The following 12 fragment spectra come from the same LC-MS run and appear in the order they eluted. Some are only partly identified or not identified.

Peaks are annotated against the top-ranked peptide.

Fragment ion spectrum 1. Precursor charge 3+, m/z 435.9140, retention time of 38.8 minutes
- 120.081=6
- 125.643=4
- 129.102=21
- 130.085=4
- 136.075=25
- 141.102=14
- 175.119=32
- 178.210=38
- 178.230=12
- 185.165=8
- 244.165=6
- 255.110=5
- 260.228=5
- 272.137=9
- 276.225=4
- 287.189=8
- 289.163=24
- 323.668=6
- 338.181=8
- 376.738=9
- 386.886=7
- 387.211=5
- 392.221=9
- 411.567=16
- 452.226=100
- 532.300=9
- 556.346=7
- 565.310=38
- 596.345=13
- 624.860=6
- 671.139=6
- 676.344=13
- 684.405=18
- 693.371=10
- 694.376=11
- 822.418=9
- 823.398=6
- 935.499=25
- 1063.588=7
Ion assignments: {"175.119": "y1", "289.163": "y2", "452.226": "y3", "565.310": "y4", "693.371": "y5", "822.418": "y6", "935.499": "y7", "272.137": "y2-NH3", "676.344": "y5-NH3", "596.345": "b4-NH3", "136.075": "immonium Y"}
Sequence: KK[+114.0429]LEQLYNR - 0.55 or K[+114.0429]KLEQLYNR - 0.45
The doubt is over which residue is modified.

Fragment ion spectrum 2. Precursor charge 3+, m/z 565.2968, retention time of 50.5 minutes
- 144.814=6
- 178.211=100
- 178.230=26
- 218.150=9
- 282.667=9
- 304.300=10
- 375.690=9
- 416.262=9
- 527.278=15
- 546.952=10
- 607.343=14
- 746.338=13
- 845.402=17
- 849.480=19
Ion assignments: {"218.150": "y2", "607.343": "y5", "849.480": "y6", "746.338": "b7", "845.402": "b8"}
Sequence: KGSEQESVK[+114.0429]EFLAK - 0.90
Cleavages seen: 4 of 13; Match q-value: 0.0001

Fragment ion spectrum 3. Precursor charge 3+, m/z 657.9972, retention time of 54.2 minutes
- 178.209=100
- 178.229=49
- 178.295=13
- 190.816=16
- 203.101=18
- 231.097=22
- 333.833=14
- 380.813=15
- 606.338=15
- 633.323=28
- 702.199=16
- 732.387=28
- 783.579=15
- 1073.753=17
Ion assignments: {"633.323": "y4", "732.387": "y5", "231.097": "b2", "203.101": "a2"}
Sequence: TEDIHLFQQQVK[+114.0429]EDK - 0.55 or none of these - 0.45

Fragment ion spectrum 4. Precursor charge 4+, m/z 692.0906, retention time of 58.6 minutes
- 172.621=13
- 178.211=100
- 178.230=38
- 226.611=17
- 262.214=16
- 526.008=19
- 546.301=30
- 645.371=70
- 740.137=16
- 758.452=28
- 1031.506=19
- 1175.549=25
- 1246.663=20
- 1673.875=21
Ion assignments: {"546.301": "y3", "645.371": "y4", "758.452": "y5", "1175.549": "y18(2+)"}
Sequence: AKESWEMNSEEKLEQSTIVK[+114.0429]ER - 0.60 or none of these - 0.40

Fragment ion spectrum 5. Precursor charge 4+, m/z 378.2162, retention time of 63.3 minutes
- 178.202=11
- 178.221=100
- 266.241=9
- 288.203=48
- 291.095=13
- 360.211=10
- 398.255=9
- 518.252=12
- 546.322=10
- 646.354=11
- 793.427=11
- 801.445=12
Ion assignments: {"288.203": "y2", "518.252": "y4", "646.354": "y5", "793.427": "y6"}
Sequence: LFTK[+114.0429]LFKDDIR - 0.85 or LFTKLFK[+114.0429]DDIR - 0.05
The doubt is over which residue is modified.
Cleavages seen: 4 of 10; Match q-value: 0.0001

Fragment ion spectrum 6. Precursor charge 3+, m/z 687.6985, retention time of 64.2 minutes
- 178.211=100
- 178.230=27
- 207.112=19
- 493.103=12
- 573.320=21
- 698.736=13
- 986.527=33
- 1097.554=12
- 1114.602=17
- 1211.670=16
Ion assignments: {"573.320": "y5", "986.527": "y8", "1114.602": "y9", "1097.554": "y9-NH3", "207.112": "a2"}
Sequence: AYQC[+57.0215]VVLLQGK[+114.0429]NPDITK - 0.60 or none of these - 0.40

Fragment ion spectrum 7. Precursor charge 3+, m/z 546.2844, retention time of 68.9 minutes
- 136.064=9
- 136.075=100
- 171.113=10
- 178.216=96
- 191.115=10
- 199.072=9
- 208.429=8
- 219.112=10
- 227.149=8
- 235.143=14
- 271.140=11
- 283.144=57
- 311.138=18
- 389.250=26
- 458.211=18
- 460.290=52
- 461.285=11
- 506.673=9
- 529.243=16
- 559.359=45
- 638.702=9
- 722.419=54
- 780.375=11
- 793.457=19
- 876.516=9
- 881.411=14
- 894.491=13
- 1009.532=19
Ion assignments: {"389.250": "y2", "460.290": "y3", "559.359": "y4", "722.419": "y5", "793.457": "y6", "894.491": "y7", "1009.532": "y8", "311.138": "b2", "458.211": "b3", "529.243": "b4", "283.144": "a2", "171.113": "int. AV", "219.112": "int. FA", "136.075": "immonium Y"}
Sequence: YFFAVDTAYVAK[+114.0429]K - 0.95
Cleavages seen: 10 of 12; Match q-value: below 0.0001

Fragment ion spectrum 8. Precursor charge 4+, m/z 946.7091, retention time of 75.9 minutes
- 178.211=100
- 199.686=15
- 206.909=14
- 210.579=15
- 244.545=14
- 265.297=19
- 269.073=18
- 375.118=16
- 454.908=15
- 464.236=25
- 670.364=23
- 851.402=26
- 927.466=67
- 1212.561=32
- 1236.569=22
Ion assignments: {"851.402": "y7", "1212.561": "y10", "670.364": "b8", "927.466": "b11", "464.236": "b11(2+)"}
Sequence: RAAAASAAEAGIATTGTEDSDDALLK[+114.0429]M[+15.9949]TISQQEFGR - 0.60 or none of these - 0.40

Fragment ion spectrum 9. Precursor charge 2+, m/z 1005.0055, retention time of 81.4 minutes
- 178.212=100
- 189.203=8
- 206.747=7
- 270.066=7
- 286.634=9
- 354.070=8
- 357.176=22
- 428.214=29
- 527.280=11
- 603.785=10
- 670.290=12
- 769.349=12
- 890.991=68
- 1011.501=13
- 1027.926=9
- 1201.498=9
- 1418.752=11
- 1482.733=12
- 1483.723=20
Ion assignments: {"670.290": "y5", "769.349": "y6", "1011.501": "y7", "1482.733": "y12", "357.176": "b4", "428.214": "b5", "527.280": "b6", "1483.723": "y12+i"}
Sequence: [+42.0106]-ASGVAVSDGVIK[+114.0429]VFNDM[+15.9949]K - 0.90
Cleavages seen: 6 of 17; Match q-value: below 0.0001

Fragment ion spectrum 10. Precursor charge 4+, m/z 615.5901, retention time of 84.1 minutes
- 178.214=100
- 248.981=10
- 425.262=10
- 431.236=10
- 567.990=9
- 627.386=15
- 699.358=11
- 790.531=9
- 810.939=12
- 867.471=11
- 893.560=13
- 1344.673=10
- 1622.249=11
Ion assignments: {"425.262": "y3", "893.560": "y7", "810.939": "y14(2+)"}
Sequence: NQK[+114.0429]LLQAGEENQVLELLIHR - 0.60 or none of these - 0.40

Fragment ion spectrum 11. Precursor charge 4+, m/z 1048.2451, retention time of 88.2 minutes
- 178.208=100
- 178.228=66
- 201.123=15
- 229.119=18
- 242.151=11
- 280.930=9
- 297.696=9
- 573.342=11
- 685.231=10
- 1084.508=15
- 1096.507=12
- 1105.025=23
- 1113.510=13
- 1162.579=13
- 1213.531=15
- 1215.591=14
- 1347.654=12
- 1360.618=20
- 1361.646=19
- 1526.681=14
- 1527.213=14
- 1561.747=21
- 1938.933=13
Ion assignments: {"573.342": "y4", "1360.618": "y10", "1105.025": "y17(2+)", "229.119": "b2", "1096.507": "y17-NH3(2+)", "201.123": "a2"}
Sequence: DLEAADAAALQAGNGEEEILPHC[+57.0215]NLQVFTYTC[+57.0215]DVGK[+114.0429]R - 0.60 or none of these - 0.40

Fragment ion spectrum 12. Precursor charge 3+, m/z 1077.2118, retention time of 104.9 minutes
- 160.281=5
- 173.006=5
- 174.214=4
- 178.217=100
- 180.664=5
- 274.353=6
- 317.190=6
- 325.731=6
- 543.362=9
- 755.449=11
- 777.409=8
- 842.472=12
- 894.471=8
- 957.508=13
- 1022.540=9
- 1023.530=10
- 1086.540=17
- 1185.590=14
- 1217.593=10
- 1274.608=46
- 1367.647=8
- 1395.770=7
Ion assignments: {"317.190": "y3", "543.362": "y5", "755.449": "y7", "842.472": "y8", "957.508": "y9", "1086.540": "y10", "1217.593": "y11", "1274.608": "y12", "894.471": "b7", "1022.540": "b8", "1185.590": "b9"}
Sequence: [-17.0265]-QLK[+114.0429]EAQVQYPLQTFAIGMEDSPDLLAAR - 0.90
Cleavages seen: 11 of 27; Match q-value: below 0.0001

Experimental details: Material from Homo sapiens was analysed. Conditions of this sample: strain: HEK293T; material: cells; genotype: mysterin RING finger and ATPase mutant (H4014N/K2426A/K2775A) overexpression; extract: K-ε-GG ubiquitin remnant peptide enrichment. Proteins were cut into peptides with trypsin. Note that the data were acquired on Orbitrap Fusion Lumos with HCD fragmentation.